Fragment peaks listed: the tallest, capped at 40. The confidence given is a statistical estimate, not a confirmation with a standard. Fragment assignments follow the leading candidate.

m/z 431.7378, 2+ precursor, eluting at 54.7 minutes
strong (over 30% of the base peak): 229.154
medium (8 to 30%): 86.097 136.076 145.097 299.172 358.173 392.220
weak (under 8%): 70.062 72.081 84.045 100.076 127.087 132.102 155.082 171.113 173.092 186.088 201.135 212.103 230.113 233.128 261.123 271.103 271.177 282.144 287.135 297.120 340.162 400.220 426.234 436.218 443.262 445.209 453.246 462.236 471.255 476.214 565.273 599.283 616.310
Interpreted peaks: 132.10 is y1 +L, 229.15 is y2 +P, 392.22 is y3 +Y, 173.09 is b2 +AT, 358.17 is b4 +QG, 471.26 is b5 +I, 155.08 is b2-H2O, 340.16 is b4-H2O, 453.25 is b5-H2O, 616.31 is b6-H2O, 145.10 is a2, 443.26 is a5, 171.11 is internal-GI, 186.09 is internal-QG, 212.10 is internal-TQ-H2O, 230.11 is internal-TQ, 233.13 is internal-YP-CO, 261.12 is internal-YP, 287.14 is internal-TQG, 299.17 is internal-QGI, 400.22 is internal-TQGI, 462.24 is internal-QGIY, 84.05 is immonium Q-NH3, 86.10 is immonium L/I, 136.08 is immonium Y
Match: ATQGIYPL
Assignment confidence: probable
Molecular formula: C40H63N9O12
Precursor error: +1.7 ppm
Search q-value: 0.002
Taxon: Sordaria macrospora
Termini: one end was not made by the enzyme

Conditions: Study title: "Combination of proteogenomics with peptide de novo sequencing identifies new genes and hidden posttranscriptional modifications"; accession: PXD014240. Material from Sordaria macrospora was analysed. The sample: strain: R19027 (wild type); genotype: wild type; genome: PRJNA391581; material: mycelium; time: 7 days; medium: BMM liquid medium; method: trypsin digestion, pH 8. Protease used: trypsin.